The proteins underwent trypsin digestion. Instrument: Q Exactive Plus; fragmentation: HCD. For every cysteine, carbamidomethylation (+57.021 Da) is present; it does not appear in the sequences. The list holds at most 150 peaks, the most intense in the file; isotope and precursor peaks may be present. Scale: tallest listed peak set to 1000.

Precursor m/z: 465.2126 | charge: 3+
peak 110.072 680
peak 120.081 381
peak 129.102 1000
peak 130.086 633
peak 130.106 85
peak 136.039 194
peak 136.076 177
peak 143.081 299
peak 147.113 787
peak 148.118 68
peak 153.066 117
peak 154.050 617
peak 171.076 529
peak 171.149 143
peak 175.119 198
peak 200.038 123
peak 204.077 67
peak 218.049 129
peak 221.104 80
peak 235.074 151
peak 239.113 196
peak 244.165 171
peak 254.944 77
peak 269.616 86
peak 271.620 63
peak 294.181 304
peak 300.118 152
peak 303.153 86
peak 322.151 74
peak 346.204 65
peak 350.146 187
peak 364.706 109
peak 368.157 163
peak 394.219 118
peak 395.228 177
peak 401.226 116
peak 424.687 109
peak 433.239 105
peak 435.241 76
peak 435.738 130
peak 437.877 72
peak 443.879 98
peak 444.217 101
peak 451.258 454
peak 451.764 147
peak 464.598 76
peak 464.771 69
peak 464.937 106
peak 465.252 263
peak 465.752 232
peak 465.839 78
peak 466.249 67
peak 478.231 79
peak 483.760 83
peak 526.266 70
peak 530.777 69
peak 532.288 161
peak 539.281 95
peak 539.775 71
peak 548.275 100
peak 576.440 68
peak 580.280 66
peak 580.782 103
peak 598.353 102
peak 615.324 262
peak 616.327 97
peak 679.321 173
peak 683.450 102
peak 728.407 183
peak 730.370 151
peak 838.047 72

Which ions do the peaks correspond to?
129.10 -> y1-H2O | 147.11 -> y1 | 110.07 -> immonium H | 130.09 -> y1-NH3 | 171.08 -> b2-CH4SO | 120.08 -> immonium F | 294.18 -> y2 | 615.32 -> y5-CH4SO | 350.15 -> int(ETH-H2O) | 728.41 -> y6-CH4SO | 395.23 -> y3 | 679.32 -> y5 | 368.16 -> int(ETH) | 532.29 -> y4 | 300.12 -> b3-CH4SO | 235.07 -> b2 | 444.22 -> precursor-CH4SO^3+i | 443.88 -> precursor-CH4SO^3 | 616.33 -> y5-CH4SO+i | 130.11 -> y1-H2O+i | 148.12 -> y1+i | 580.28 -> y9^2

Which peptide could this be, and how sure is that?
{"SM[+15.9949]ETHIM[+15.9949]HTFK": 0.99}

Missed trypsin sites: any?
No.

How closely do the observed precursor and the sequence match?
The m/z calculates to 465.2128, so the error is -0.5 ppm.